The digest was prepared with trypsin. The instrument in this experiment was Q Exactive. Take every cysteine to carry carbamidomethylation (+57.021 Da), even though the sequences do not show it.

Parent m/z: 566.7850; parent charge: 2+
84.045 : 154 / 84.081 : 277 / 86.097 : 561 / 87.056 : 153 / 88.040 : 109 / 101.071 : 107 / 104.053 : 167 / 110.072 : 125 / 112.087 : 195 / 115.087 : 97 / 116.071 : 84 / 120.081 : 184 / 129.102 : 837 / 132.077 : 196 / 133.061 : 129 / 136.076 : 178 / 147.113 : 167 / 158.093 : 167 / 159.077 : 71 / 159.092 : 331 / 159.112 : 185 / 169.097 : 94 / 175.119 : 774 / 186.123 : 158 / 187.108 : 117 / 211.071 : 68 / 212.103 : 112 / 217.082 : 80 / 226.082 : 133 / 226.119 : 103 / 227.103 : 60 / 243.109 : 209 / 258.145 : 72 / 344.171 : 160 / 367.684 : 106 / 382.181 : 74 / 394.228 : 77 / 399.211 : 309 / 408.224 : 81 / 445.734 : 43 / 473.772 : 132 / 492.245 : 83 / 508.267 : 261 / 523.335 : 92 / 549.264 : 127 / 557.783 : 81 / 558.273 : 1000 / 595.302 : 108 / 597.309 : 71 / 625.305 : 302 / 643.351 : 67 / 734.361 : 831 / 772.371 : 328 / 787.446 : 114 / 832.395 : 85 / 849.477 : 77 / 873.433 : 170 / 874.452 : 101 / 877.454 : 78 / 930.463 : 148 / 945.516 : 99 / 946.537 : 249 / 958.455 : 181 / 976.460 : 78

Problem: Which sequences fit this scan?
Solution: NQRPEFWR - almost certain, 98%

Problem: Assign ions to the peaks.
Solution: 558.273: precursor-NH3^2, 734.361: y5, 175.119: y1, 159.092: imm(W), 772.371: b6, 399.211: b3, 625.305: b5, 508.267: y3, 243.109: b2, 112.087: imm(R-NH3), 120.081: imm(F), 958.455: b7, 873.433: y6-NH3, 158.093: y1-NH3, 344.171: y2-NH3, 84.045: imm(E-H2O), 87.056: a1, 930.463: a7, 226.082: b2-NH3, 101.071: imm(Q), 367.684: y5^2, 557.783: precursor-H2O^2, 382.181: b3-NH3, 597.309: a5, 227.103: int PE, 445.734: y6^2

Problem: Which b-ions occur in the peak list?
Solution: b2, b3, b5, b6 and b7.

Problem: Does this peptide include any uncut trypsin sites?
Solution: None.